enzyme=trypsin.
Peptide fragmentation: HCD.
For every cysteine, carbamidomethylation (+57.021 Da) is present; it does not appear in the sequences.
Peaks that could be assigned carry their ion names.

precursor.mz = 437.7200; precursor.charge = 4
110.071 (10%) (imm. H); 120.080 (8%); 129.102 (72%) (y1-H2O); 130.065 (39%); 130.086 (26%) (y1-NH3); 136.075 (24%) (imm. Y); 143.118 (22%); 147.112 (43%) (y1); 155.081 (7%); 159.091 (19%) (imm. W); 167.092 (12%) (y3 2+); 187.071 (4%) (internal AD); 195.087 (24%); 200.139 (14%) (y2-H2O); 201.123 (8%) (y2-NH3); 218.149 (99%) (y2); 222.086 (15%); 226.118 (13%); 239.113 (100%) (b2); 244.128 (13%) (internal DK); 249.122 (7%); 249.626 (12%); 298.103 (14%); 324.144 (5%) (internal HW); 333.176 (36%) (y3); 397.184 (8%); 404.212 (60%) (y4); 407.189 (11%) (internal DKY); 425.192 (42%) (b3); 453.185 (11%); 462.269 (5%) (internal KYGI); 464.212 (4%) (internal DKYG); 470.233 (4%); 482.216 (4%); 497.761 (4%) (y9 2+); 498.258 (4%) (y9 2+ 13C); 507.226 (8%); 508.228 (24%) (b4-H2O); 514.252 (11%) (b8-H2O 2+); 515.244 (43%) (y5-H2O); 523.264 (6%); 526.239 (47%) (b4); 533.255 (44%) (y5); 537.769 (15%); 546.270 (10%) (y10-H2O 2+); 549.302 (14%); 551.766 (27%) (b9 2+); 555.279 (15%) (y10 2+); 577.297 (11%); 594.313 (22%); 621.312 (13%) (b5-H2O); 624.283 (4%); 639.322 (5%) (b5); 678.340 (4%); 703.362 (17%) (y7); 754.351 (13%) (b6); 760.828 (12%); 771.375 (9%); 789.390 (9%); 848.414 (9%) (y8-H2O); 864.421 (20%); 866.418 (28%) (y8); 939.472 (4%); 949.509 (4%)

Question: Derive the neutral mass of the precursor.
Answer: Evaluating 4 × (m/z − 1.00728) gives 1746.851 Da.

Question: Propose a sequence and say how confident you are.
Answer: THWTLDKYGIQ(deam)ADAK 0.99